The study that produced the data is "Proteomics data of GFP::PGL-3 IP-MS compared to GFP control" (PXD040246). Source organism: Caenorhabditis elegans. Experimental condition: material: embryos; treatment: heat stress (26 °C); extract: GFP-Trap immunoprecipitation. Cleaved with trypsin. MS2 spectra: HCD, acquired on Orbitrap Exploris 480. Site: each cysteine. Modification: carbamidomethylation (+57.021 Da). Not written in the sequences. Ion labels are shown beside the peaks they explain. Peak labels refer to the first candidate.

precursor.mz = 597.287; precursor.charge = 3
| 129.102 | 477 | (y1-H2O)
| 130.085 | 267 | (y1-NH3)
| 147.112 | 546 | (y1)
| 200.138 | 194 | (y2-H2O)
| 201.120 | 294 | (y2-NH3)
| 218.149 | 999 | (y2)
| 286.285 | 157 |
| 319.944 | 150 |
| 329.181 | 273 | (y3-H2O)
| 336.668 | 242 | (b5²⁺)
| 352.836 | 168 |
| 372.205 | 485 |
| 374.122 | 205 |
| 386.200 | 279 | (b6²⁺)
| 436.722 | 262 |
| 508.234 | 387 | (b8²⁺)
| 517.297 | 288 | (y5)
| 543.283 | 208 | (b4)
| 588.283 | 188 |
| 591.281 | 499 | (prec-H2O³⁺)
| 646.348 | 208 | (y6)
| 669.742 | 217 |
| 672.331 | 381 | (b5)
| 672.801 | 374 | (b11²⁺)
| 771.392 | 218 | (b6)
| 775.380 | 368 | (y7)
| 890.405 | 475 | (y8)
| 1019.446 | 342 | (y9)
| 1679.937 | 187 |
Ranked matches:
  EREKEVEDEEAVEAK (prob. 99%)
Modifications: none; Molecular formula: C73H120N20O32; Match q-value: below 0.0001; Protein match: Heat shock protein 90 (hsp-90, Q18688); Location: 213-227; Taxon: Caenorhabditis elegans; Stretches of unproven order: E1-K4, V12-E13